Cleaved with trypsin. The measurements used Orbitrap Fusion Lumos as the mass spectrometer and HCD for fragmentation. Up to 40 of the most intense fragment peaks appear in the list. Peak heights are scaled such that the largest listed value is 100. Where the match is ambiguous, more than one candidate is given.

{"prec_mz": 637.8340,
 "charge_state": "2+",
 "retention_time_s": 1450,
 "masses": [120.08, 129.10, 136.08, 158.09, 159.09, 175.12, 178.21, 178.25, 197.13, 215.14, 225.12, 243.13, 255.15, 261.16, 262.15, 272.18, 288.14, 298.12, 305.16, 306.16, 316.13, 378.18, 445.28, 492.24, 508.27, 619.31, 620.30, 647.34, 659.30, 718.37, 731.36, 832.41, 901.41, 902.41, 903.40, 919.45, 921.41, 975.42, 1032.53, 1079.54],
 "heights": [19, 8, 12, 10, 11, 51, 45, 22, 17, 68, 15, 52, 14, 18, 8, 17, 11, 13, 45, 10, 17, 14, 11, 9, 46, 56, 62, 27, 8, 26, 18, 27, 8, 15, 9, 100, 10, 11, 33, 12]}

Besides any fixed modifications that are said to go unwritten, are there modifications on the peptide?
Nope.

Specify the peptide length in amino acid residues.
Residue count: 12.

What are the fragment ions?
261.16 [y2]; 445.28 [y4]; 647.34 [y6]; 718.37 [y7]; 832.41 [y8]; 919.45 [y9]; 1032.53 [y10]; 243.13 [b2]; 129.10 [y1-H2O]; 902.41 [y9-NH3]; 225.12 [b2-H2O]; 215.14 [a2]

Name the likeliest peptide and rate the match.
ELISNASDALNK, 99%

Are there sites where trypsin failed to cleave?
Count: 0.

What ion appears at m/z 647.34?
The peak at m/z 647.34 comes from y6, that is, the last 6 residues (SDALNK), charge 1+.

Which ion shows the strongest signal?
The signal at m/z 919.45 is annotated y9: the last 9 residues (SNASDALNK), charge 1+.

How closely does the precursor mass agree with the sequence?
The error is +1.6 ppm relative to the theoretical m/z of 637.8330.